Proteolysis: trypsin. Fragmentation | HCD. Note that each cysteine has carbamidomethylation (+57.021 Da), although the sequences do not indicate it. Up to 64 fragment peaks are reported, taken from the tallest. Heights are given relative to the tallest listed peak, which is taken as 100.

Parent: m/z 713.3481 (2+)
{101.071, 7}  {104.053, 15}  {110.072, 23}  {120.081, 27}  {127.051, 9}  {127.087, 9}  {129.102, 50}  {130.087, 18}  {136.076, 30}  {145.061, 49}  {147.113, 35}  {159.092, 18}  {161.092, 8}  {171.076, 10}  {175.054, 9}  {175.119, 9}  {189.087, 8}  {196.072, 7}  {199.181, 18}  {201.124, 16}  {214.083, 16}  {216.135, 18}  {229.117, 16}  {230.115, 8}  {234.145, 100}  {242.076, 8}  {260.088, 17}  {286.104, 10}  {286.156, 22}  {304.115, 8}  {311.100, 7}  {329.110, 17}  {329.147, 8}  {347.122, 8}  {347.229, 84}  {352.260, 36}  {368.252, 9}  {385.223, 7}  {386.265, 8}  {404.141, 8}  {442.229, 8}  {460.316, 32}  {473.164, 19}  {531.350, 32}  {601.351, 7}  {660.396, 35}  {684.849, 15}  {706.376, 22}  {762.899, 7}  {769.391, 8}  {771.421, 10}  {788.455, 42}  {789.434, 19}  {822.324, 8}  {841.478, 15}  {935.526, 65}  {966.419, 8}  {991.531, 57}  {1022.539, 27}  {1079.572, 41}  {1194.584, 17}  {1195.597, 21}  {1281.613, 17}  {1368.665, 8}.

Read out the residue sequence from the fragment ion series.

In neutral form, the 2+ precursor at m/z 713.3481 has a mass of 1424.682 Da.

y series read C-terminus first; origin at water plus a proton (19.018):
y1 147.113: +128.095 = K
y2 234.145: +87.032 = S
y3 347.229: +113.084 = L/I
y4 460.316: +113.087 = L/I
y5 531.350: +71.034 = A
y6 660.396: +129.046 = E
y7 788.455: +128.059 = Q
y8 935.526: +147.071 = F
y9 1022.539: +87.013 = S
y10 1079.572: +57.033 = G
y11 1194.584: +115.012 = D
y12 1281.613: +87.029 = S
From the last y ion to the whole peptide (MH+): 144.08 = unidentified residues

b ions in order from the N-terminus, measured from a proton (1.007):
b ion 145.061: +144.054 = tentatively G + S, order unknown
b ion 347.122: +202.061 = tentatively A + M, or D + S, order unknown
b ion 404.141: +57.019 = G

Partial sequence: [144.054]SDGSFQEALLSK. L = Leu or Ile.

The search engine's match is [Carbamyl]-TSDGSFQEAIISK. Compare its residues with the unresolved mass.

144.054: [Carbamyl]-T, 144.053 by calculation
Peptide mass: 1424.678 Da (calculated).

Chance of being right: 99%
Peaks accounted for:
147.11  y1 +K
234.15  y2 +S
347.23  y3 +I
460.32  y4 +I
531.35  y5 +A
660.40  y6 +E
788.46  y7 +Q
935.53  y8 +F
1022.54  y9 +S
1079.57  y10 +G
1194.58  y11 +D
1281.61  y12 +S
145.06  b1 +[Carbamyl]-T
347.12  b3 +SD
404.14  b4 +G
129.10  y1-18
130.09  y1-17
216.14  y2-18
771.42  y7-17
214.08  b2-18
329.11  b3-18
473.16  b5-18
201.12  int IS
242.08  int SDG-18
260.09  int SDG
329.15  int QEA
442.23  int QEAI
101.07  imm(Q)
120.08  imm(F)
1195.60  y11 isotope